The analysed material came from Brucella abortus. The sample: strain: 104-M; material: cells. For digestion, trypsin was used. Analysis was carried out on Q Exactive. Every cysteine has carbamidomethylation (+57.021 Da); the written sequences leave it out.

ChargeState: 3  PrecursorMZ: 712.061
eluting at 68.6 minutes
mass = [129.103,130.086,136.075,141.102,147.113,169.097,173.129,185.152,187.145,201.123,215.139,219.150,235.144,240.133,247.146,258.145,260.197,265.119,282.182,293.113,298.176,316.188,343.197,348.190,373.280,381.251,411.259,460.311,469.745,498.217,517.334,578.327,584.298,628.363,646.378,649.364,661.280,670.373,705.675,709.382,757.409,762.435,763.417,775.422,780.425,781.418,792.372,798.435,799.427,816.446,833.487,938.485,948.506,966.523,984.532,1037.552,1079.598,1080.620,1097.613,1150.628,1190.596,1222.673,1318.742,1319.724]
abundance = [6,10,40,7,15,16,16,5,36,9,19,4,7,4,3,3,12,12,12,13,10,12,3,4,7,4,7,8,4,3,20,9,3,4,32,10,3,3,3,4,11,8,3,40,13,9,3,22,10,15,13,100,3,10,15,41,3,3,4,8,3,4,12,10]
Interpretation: TLTLQSTAPALVYEEGSLIK [firm]
Mods: none
Calculated mass: 2133.1569 Da
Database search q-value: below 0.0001
Species: Brucella abortus
Assigned peaks: y1-H2O = 129.10, y1-NH3 = 130.09, immonium Y = 136.08, AP-CO internal = 141.10, y1 = 147.11, AP internal = 169.10, SL-CO internal = 173.13, y3^2 = 187.15, SL internal = 201.12, b2 = 215.14, APA internal = 240.13, GSL internal = 258.15, y2 = 260.20, YE-CO internal = 265.12, PAL internal = 282.18, YE internal = 293.11, b3-H2O = 298.18, b3 = 316.19, TLQ internal = 343.20, y3 = 373.28, PALV internal = 381.25, b4-H2O = 411.26, y4 = 460.31, y8^2 = 469.75, y5 = 517.33, y6-H2O = 628.36, y6 = 646.38, y7-H2O = 757.41, y7 = 775.42, y15-H2O^2 = 780.43, b8-H2O = 798.44, b8-NH3 = 799.43, b8 = 816.45, y8 = 938.49, b10-H2O = 966.52, b10 = 984.53, y9 = 1037.55, b11-H2O = 1079.60, b11 = 1097.61, y10 = 1150.63, y12 = 1318.74